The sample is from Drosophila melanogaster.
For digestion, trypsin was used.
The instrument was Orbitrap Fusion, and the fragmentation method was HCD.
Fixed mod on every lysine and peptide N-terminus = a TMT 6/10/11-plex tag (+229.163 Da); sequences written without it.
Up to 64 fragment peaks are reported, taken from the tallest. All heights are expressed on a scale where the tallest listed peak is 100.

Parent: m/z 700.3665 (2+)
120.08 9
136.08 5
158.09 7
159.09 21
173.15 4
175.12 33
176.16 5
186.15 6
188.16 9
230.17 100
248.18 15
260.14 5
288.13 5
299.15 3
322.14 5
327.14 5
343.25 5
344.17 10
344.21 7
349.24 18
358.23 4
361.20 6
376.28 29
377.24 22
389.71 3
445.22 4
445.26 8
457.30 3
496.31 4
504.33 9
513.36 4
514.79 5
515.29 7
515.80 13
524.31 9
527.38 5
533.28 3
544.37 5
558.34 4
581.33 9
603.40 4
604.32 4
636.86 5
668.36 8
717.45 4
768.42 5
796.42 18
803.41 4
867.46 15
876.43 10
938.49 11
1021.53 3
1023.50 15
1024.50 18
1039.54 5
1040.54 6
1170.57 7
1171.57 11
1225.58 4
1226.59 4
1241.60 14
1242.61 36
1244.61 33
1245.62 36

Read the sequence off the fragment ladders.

Precursor m/z 700.3665, charge 2+, neutral mass 1398.718 Da.

y ladder as read from the C-terminus, with water plus a proton (19.018) as the base:
y1 175.12: +156.10 = R
y2 361.20: +186.08 = W
y4 533.28: +172.08 = a gap, perhaps A + T
y5 604.32: +71.04 = A
y ion 876.43: +272.11 = an unresolved gap
y ion 1023.50: +147.07 = F
From the final y ion to the full peptide (MH+): 376.23 = F with the terminal +229.16

b series from the N-terminal end, starting value H+ (1.007):
b1 377.24: +376.23 = F with the terminal +229.16
b2 524.31: +147.07 = F
b3 581.33: +57.02 = G
b4 668.36: +87.03 = S
b5 796.42: +128.06 = Q
b6 867.46: +71.04 = A
b7 938.49: +71.03 = A
b8 1039.54: +101.05 = T
End of the b ladder to MH+ - H2O: 342.18 = a gap, perhaps R + W

The sequence assigned to this spectrum is FFGSQAATWR, and its computed mass is 1398.725 Da.

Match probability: 0.99
Labelled peaks: y1+ = 175.12; y2+ = 361.20; y4+ = 533.28; y5+ = 604.32; y8+ = 876.43; y9+ = 1023.50; b1+ = 377.24; b2+ = 524.31; b3+ = 581.33; b4+ = 668.36; b5+ = 796.42; b6+ = 867.46; b7+ = 938.49; b8+ = 1039.54; y1-NH3+ = 158.09; y2-NH3+ = 344.17; y3-NH3+ = 445.22; b8-H2O+ = 1021.53; a1+ = 349.24; a2+ = 496.31; a5+ = 768.42; Imm-F = 120.08; Imm-W = 159.09; tag ion = 230.17; y9+ M+1 = 1024.50; b8+ M+1 = 1040.54